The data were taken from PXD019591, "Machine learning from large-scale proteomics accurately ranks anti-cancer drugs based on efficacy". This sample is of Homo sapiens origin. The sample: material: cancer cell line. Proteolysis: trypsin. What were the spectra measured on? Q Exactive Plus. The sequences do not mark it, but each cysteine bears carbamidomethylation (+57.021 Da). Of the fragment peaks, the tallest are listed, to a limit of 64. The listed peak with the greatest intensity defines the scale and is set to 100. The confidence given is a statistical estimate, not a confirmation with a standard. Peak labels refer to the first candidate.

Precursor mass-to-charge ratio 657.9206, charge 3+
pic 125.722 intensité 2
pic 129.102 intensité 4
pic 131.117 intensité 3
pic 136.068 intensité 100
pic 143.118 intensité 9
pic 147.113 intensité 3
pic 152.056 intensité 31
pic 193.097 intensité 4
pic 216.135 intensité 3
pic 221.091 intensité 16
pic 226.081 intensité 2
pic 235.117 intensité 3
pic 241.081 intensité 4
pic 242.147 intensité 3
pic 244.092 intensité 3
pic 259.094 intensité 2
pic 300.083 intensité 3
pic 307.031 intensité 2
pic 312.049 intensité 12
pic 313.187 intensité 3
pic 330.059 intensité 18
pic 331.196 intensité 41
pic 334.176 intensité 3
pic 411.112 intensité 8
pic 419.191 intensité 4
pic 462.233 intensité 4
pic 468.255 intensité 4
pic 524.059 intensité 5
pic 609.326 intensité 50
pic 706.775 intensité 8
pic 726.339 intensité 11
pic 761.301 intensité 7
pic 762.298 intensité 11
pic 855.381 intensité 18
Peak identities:
y1-H2O	129.102
y1	147.113
a2	193.097
y2-H2O	216.135
b2	221.091
y3-H2O	313.187
y3	331.196
b3	334.176
y7-H2O²⁺	419.191
b4	462.233
y4	468.255
y12-H3PO4²⁺	706.775
y6	726.339
b7-H3PO4	761.301
y7	855.381
ID: YGLQDS(+79.97)DEEEEEHPSK (prob. 0.99)
Modified residues: phosphorylation on S6 | Formula: C78H115N20O38P | Mass error: -1.0 ppm | Intensity explained: 33% | Backbone bonds with an ion: 8 of 15 | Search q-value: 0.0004 | Organism: Homo sapiens | Order not shown by the fragments: Y1-G2, D5-E9, P14-S15